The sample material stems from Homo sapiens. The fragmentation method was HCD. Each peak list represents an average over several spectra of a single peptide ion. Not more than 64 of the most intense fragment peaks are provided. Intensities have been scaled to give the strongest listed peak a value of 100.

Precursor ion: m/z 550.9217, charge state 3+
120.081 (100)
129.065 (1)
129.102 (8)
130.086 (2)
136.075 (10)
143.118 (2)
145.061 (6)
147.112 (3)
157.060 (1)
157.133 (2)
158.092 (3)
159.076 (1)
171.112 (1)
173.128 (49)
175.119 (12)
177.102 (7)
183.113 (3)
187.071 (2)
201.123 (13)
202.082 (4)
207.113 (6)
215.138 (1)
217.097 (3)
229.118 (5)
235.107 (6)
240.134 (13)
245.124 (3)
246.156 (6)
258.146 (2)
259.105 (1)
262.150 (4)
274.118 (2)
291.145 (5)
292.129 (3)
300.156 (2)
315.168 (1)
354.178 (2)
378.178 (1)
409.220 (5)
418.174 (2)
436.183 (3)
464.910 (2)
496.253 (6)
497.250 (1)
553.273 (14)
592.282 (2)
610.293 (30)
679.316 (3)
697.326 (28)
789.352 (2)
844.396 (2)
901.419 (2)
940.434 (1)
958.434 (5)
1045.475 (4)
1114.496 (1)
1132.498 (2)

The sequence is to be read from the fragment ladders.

In neutral form, the 3+ precursor at m/z 550.9217 has a mass of 1649.743 Da.

The y ladder begins at 19.018 (water plus a proton) and is read from the C-terminus:
y1 175.119: +156.101 = R
y2 262.150: +87.031 = S
y3 409.220: +147.070 = F
y4 496.253: +87.033 = S
y5 553.273: +57.020 = G
y6 610.293: +57.020 = G
y7 697.326: +87.033 = S
y8 844.396: +147.070 = F
y9 901.419: +57.023 = G
y10 958.434: +57.015 = G
y11 1045.475: +87.041 = S
y12 1132.498: +87.023 = S
Taking the last y ion from MH+ leaves 518.25 = a gap that this step does not resolve

Take a proton (1.007) as the start and read the b series from the N-terminus:
b2 201.123: +200.116 = maybe L/I + S, or T + V; order not shown
b3 258.146: +57.023 = G
b4 315.168: +57.022 = G

Given the precursor mass, the b ion at 315.168 and the y ion at 1132.498 break bonds that are 204.09 apart: maybe F + G; order not shown

The steps fix [gap 200.116]GG[gap 204.09]SSGGFSGGSFSR, where a mass stands for residues that they leave open.

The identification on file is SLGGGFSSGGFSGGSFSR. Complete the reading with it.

SL accounts for the 200.116 gap (calc. 200.116).
GF accounts for the 204.09 gap (calc. 204.090).
Whole peptide: calculated 1649.743 Da, measured 1649.743.

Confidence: 0.99
Peaks accounted for: {"y1": 175.12, "y2": 262.15, "y3": 409.22, "y4": 496.25, "y5": 553.27, "y6": 610.29, "y7": 697.33, "y8": 844.40, "y9": 901.42, "y10": 958.43, "y11": 1045.48, "y12": 1132.50, "b2": 201.12, "b3": 258.15, "b4": 315.17, "y1-17": 158.09, "y2-17": 245.12, "y6-18": 592.28, "y7-18": 679.32, "y10-18": 940.43, "y12-18": 1114.50, "b2-18": 183.11, "b3-18": 240.13, "b5-18": 354.18, "b10-18": 789.35, "a2": 173.13, "LG-28 internal": 143.12, "SG internal": 145.06, "LG internal": 171.11, "SGG internal": 202.08, "FS-28 internal": 207.11, "FS-18 internal": 217.10, "FS internal": 235.11, "GFS-18 internal": 274.12, "GFS internal": 292.13, "imm F": 120.08, "y4 isotope": 497.25}